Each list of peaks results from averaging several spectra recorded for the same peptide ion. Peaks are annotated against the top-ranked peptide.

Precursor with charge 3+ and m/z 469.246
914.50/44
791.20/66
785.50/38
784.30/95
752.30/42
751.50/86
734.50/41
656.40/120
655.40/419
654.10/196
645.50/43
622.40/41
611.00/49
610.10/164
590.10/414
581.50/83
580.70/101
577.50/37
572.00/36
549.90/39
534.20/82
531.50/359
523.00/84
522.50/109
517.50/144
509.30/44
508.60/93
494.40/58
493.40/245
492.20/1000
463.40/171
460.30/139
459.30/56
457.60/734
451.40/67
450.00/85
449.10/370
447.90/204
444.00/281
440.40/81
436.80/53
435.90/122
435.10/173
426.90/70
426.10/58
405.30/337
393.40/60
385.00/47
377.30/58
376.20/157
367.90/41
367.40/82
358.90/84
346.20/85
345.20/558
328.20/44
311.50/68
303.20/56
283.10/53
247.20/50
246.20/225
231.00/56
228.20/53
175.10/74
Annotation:
m/z 175.10: y1 +R
m/z 246.20: y2 +A
m/z 345.20: y3 +V
m/z 492.20: y4 +F
m/z 655.40: y5 +Y
m/z 784.30: y6 +E
m/z 590.10: y9 2+ +HEQ
m/z 654.10: y10 2+ +K
m/z 228.20: b2 +VK
m/z 622.40: b5 +HEQ
m/z 751.50: b6 +E
m/z 376.20: b6 2+
m/z 914.50: b7 +Y
m/z 457.60: b7 2+
m/z 531.50: b8 2+ +F
m/z 447.90: y7-H2O 2+
m/z 367.40: b6-H2O 2+
m/z 522.50: b8-H2O 2+
m/z 580.70: b9 2+ or y9-H2O 2+
m/z 463.40: precursor-H2O 3+
m/z 493.40: y4 13C
m/z 656.40: y5 13C
Sequence: VKHEQEYFVAR, 0.99
Elemental formula: C64H96N18O18; Matched intensity: 60%; Species: Schizosaccharomyces pombe

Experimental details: The sample under study is from Schizosaccharomyces pombe. The fragmentation method was CID. Fragment m/z values are accurate only to about 0.5.